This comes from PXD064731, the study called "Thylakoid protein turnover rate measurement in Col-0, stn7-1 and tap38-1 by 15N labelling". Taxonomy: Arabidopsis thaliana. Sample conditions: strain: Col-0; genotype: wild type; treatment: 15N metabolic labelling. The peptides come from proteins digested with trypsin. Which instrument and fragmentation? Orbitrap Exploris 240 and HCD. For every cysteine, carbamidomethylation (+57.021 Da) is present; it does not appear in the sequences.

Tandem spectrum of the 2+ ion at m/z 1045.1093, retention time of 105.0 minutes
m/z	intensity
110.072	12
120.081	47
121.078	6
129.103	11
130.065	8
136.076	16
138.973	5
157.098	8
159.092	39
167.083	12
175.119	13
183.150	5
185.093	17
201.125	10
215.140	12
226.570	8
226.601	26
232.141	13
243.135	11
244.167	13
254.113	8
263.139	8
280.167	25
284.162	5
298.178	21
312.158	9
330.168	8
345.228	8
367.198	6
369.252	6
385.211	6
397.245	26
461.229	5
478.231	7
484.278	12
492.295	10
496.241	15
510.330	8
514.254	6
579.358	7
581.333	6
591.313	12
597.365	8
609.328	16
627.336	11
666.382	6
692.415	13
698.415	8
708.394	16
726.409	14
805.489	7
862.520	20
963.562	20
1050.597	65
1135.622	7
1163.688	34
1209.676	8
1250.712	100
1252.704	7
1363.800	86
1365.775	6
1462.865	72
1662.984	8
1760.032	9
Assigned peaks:
* 175.119 = y1 +R
* 232.141 = y2 +G
* 345.228 = y3 +L
* 492.295 = y4 +F
* 692.415 = y6 +SL
* 805.489 = y7 +L
* 862.520 = y8 +G
* 963.562 = y9 +T
* 1050.597 = y10 +S
* 1163.688 = y11 +L
* 1250.712 = y12 +S
* 1363.800 = y13 +I
* 1462.865 = y14 +V
* 1662.984 = y16 +SI
* 1760.032 = y17 +P
* 243.135 = b2 +EL
* 330.168 = b3 +S
* 514.254 = b5 +PS
* 627.336 = b6 +I
* 726.409 = b7 +V
* 312.158 = b3-H2O
* 496.241 = b5-H2O
* 609.328 = b6-H2O
* 708.394 = b7-H2O
* 1209.676 = b12-H2O
* 215.140 = a2
* 698.415 = a7
* 157.098 = int SP-CO
* 167.083 = int SP-H2O
* 185.093 = int SP
* 201.125 = int LS
* 280.167 = int LSP-H2O
* 298.178 = int LSP
* 385.211 = int LSPS
* 397.245 = int PSIV
* 510.330 = int PSIVI
* 597.365 = int PSIVIS
* 120.081 = immonium F
Ranking:
1. ELSPSIVISLSTGLSLFLGR (0.99)
Modified residues: none; Elemental formula: C95H161N23O29; Theoretical neutral mass: 2088.1831 Da; Precursor error: +10.0 ppm; Intensity explained: 76%; Cleavages seen: 17 of 19; Precursor neutral mass: 2088.204 Da; Stretches of unproven order: E1-L2, S15-L16